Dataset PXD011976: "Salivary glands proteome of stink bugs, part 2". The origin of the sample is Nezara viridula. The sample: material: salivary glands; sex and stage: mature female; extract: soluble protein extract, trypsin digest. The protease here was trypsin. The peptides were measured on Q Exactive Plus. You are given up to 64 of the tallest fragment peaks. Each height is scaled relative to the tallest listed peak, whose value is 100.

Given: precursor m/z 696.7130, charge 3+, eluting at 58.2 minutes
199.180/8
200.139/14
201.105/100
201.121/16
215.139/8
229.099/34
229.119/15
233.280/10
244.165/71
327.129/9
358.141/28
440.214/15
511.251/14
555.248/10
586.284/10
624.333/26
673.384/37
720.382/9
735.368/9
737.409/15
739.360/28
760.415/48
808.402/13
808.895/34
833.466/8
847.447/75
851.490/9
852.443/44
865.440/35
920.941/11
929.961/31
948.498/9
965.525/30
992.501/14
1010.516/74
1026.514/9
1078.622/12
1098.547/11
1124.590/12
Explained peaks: 244.165 -> y2, 673.384 -> y7, 760.415 -> y8, 847.447 -> y9, 1010.516 -> y10, 229.119 -> b2, 739.360 -> b7, 852.443 -> b8, 965.525 -> b9, 1078.622 -> b10, 992.501 -> y10-H2O, 948.498 -> b9-NH3, 201.121 -> a2, 327.129 -> PDN internal, 440.214 -> PDNL internal, 511.251 -> PDNLA internal, 624.333 -> PDNLAL internal
Peptide matches:
1) IDPDNLALLLYSSGTTGLPK	firm, 99%
PTMs: none | Molecular formula: C94H154N22O31 | Precursor error: +1.0 ppm | Intensity explained: 56% | Backbone bonds with an ion: 9 of 19 | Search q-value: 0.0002 | Source protein: Luciferin 4-monooxygenase (NEZAVI_LOCUS3158, A0A9P0GYC3) | Protein's organism: Nezara viridula | Measured neutral mass: 2087.117 Da | Stretches of unproven order: I1-D2, P3-A7, G14-L18, P19-K20